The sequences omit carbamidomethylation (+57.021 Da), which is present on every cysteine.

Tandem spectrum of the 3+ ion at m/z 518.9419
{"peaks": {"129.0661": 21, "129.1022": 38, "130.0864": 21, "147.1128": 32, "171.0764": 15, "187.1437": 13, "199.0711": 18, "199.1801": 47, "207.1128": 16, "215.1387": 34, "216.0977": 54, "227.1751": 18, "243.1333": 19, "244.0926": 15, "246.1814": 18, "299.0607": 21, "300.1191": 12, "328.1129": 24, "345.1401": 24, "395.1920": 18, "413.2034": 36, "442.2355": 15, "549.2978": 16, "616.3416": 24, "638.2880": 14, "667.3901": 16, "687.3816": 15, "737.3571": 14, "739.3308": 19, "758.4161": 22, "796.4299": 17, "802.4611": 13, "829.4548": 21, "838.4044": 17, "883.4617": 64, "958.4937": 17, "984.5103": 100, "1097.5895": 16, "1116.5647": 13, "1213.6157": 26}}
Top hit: TNELLTSENHAVVK [99%]
Modifications: none; Calculated mass: 1553.8049 Da; Intensity explained: 57%; Source protein: MMS19 nucleotide excision repair protein (SMACR_00240, A0A8S9A410); Position in protein: 963-976; Species: Sordaria macrospora; Measured neutral mass: 1553.804 Da
Fragment assignments:
y1: 147.1128
y2: 246.1814
y6: 667.3901
y7: 796.4299
y8: 883.4617
y8²⁺: 442.2355
y9: 984.5103
y10: 1097.5895
y10²⁺: 549.2978
b2: 216.0977
b3: 345.1401
y1-H2O: 129.1022
y1-NH3: 130.0864
b2-NH3: 199.0711
b3-NH3: 328.1129
LT-CO internal: 187.1437
LT internal: 215.1387
EL internal: 243.1333
NE internal: 244.0926
Likely also present: LLDPSAEAAAPSKER/3 at m/z 518.94, with b2 227.1751, y5 616.3416, y6 687.3816, y7 758.4161, y8 829.4548, y9 958.4937, y11 1116.5647, y12 1213.6157

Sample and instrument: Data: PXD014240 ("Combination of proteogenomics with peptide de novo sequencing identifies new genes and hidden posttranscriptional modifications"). The sample was sourced from Sordaria macrospora. Sample details: strain: R19027 (wild type); genotype: wild type; genome: PRJNA391581; material: mycelium; time: 7 days; medium: BMM liquid medium; method: trypsin digestion, pH 8. Proteolysis was carried out with trypsin.